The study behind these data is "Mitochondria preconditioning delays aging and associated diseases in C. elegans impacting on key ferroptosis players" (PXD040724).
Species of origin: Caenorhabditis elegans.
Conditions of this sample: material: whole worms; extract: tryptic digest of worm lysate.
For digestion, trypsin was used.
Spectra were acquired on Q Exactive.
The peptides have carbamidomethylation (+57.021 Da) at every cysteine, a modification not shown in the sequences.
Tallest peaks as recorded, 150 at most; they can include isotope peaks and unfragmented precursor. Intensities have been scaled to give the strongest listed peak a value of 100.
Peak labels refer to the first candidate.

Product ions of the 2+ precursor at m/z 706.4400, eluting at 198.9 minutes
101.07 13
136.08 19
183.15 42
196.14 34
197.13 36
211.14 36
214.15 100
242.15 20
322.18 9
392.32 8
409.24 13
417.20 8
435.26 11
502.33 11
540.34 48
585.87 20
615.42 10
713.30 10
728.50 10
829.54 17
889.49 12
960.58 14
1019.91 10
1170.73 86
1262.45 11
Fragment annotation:
214.15 a2
1170.73 y10
183.15 int. IP-CO
211.14 int. IP
242.15 b2
585.87 y10(2+)
101.07 a1
502.33 y4
435.26 b4-NH3
615.42 y5
728.50 y6
Likeliest peptide: QIPLMTLLTILR
Match probability: 99%
Alternative assignments: none
Modified residues: none
Error: +1.6 ppm
Bond coverage: 4 of 11
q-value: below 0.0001
Organism: Caenorhabditis elegans
Neutral mass: 1410.865 Da
Residues whose order the peaks leave open: Q1-I2, P3-T6, T9-R12